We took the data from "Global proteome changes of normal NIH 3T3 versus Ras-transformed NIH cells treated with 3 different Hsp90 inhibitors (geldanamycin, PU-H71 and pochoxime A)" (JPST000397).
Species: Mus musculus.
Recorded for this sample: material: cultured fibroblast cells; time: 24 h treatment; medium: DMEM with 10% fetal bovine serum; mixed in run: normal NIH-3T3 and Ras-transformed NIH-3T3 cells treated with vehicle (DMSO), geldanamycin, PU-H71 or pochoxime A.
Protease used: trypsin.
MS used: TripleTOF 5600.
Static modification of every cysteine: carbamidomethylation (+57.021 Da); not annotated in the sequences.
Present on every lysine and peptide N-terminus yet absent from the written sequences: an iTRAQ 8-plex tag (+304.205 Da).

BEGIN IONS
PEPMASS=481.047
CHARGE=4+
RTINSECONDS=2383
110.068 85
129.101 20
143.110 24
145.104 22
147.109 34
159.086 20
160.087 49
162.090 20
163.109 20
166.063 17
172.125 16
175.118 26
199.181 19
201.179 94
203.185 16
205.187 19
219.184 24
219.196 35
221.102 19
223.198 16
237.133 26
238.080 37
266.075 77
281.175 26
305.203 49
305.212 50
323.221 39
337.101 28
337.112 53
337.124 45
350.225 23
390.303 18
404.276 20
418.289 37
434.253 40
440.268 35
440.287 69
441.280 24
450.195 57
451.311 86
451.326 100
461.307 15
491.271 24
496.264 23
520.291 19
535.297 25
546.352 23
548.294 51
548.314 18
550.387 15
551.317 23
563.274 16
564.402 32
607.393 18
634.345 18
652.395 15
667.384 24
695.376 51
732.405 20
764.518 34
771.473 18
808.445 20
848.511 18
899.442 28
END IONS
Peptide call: EGGFLLVHTVLK (0.99)
PTMs: only the fixed ones
Calculated monoisotopic mass: 1920.1658 Da
Explained intensity: 24%
Bond coverage: 8 of 11
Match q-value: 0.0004
Species: Mus musculus
Identified fragments: 451.311 y1 | 564.402 y2 | 764.518 y4 | 434.253 b1 | 491.271 b2 | 548.294 b3 | 695.376 b4 | 808.445 b5 | 520.291 a3 | 110.068 imm H | 305.212 whole tag